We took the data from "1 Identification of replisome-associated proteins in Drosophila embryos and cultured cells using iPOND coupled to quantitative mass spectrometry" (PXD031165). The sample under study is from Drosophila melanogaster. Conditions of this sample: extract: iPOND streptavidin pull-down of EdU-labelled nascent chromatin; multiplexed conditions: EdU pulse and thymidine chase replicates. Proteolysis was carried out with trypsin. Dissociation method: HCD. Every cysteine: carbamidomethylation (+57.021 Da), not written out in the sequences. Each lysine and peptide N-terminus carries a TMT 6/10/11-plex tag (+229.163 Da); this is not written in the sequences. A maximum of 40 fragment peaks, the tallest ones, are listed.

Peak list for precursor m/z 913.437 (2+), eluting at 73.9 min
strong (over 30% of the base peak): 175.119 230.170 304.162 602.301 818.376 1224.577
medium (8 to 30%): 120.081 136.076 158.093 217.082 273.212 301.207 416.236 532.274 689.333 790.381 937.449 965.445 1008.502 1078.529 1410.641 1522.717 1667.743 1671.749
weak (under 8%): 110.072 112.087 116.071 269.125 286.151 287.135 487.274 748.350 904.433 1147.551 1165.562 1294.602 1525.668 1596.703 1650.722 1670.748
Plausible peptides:
1. ADADSEFLSELDER | 99%
Modified residues: only the fixed ones | Molecular formula: C74[13C]4H121N18[15N]O31 | Protein match: Evolutionarily conserved signaling intermediate in Toll pathway, mitochondrial (ECSIT, Q9U6M0) | Organism: Drosophila melanogaster | Observed mass: 1824.859 Da
Peaks accounted for:
Imm-R-NH3: 112.087
Imm-F: 120.081
y1-NH3: 158.093
y1: 175.119
int SE: 217.082
cleaved tag: 230.170
a1: 273.212
y2-H2O: 286.151
y2-NH3: 287.135
b1: 301.207
y2: 304.162
b2: 416.236
b3: 487.274
y4: 532.274
b4: 602.301
b5: 689.333
y6: 748.350
a6: 790.381
b6: 818.376
p-H2O++: 904.433
a7: 937.449
b7: 965.445
y8: 1008.502
b8: 1078.529
b9-H2O: 1147.551
b9: 1165.562
y10: 1224.577
b10: 1294.602
y12: 1410.641
b12: 1522.717
y13: 1525.668